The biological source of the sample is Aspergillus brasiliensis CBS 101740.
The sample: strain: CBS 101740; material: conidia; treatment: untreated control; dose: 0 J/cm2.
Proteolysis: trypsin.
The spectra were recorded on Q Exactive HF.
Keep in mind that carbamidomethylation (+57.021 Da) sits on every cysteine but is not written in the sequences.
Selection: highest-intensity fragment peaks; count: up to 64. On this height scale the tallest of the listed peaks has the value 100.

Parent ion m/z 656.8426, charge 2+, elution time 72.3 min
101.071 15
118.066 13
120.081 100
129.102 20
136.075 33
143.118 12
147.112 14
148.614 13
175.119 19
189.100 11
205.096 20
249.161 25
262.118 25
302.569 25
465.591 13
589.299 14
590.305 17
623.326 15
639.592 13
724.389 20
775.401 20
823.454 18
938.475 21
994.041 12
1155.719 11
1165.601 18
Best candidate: FGGLDVTESFIK
Confidence: near certain
Formula: C61H93N13O19
Monoisotopic mass: 1311.6711 Da
Precursor error: -0.3 ppm
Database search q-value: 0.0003
Protein: Uncharacterized protein (ASPBRDRAFT_38929, A0A1L9UXU1)
Organism: Aspergillus brasiliensis
Residues the ladder does not order: T7-I11
Ion assignments: y1 147.112; y6 724.389; y7 823.454; y8 938.475; y11 1165.601; b2 205.096; b3 262.118; b6 589.299; y1-H2O 129.102; imm(F) 120.081